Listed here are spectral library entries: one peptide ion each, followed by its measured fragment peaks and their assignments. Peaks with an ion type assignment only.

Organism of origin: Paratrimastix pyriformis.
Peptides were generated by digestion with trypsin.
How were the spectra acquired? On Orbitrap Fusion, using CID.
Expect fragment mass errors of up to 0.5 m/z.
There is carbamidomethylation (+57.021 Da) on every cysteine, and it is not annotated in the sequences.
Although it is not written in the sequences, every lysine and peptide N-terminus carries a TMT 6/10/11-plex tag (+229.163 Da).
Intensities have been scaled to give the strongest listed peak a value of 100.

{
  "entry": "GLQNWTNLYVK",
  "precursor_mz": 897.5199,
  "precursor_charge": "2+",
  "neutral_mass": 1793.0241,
  "MZ": [287.2, 372.3, 376.3, 400.2, 475.3, 528.3, 614.4, 638.4, 642.4, 751.4, 800.4, 828.5, 848.6, 865.6, 888.9, 929.6, 966.7, 1043.5, 1044.5, 1128.8, 1152.7, 1156.7, 1157.6, 1249.7, 1266.8, 1267.8, 1291.8, 1302.8, 1319.8, 1320.8, 1377.9, 1394.9, 1401.8, 1418.9, 1420.1, 1507.9],
  "height": [8, 10, 47, 14, 31, 21, 4, 41, 36, 19, 21, 32, 8, 31, 100, 16, 46, 30, 6, 8, 27, 38, 8, 4, 26, 4, 5, 5, 44, 10, 7, 16, 5, 52, 11, 4],
  "assignment": ["b1", "a2", "y1", "b2", "y2", "b3", "a4", "y3", "b4", "y4", "a5", "b5", "y5-NH3", "y5", "p-H2O^2", "b6", "y6", "b7", "b7 M+1", "a8", "y7", "b8", "b8 M+1", "y8-NH3", "y8", "y8 M+1", "a9", "b9-NH3", "b9", "b9 M+1", "y9-NH3", "y9", "b10-NH3", "b10", "b10 M+1", "y10"]
}
Estimated probability: 0.99

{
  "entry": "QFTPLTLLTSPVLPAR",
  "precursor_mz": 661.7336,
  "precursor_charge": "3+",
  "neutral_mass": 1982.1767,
  "MZ": [343.2, 456.3, 459.3, 572.3, 588.3, 614.1, 622.9, 640.9, 652.4, 653.5, 739.4, 740.3, 764.5, 840.5, 899.5, 917.5, 953.7, 1030.6, 1143.7, 1144.7],
  "height": [26, 4, 14, 69, 5, 96, 45, 5, 100, 42, 34, 21, 11, 31, 6, 5, 5, 9, 6, 5],
  "assignment": ["y3", "y4", "b6^2", "b8^2", "b3-H2O", "b9-H2O^2", "b9^2", "y12^2", "y6", "y6 M+1", "y7", "y7 M+1", "b12^2", "y8", "b6-H2O", "b6", "y9", "b7", "b8", "b8 M+1"]
}
Estimated probability: 0.99

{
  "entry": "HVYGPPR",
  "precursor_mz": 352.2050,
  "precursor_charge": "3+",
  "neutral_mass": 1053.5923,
  "MZ": [136.1, 175.2, 184.2, 185.2, 233.7, 272.2, 295.3, 315.3, 334.8, 339.3, 343.7, 367.3, 368.2, 369.2, 370.4, 426.3, 427.2, 466.4, 589.4],
  "height": [32, 2, 3, 9, 12, 6, 21, 28, 2, 4, 20, 63, 6, 19, 1, 100, 12, 67, 38],
  "assignment": ["Y immonium", "y1", "b1^2", "y3^2", "b2^2", "y2", "y5^2", "b3^2", "b4-H2O^2", "a1", "b4^2", "b1", "b1 M+1", "y3", "y3 M+1", "y4", "y4 M+1", "b2", "y5"]
}
Estimated probability: 0.99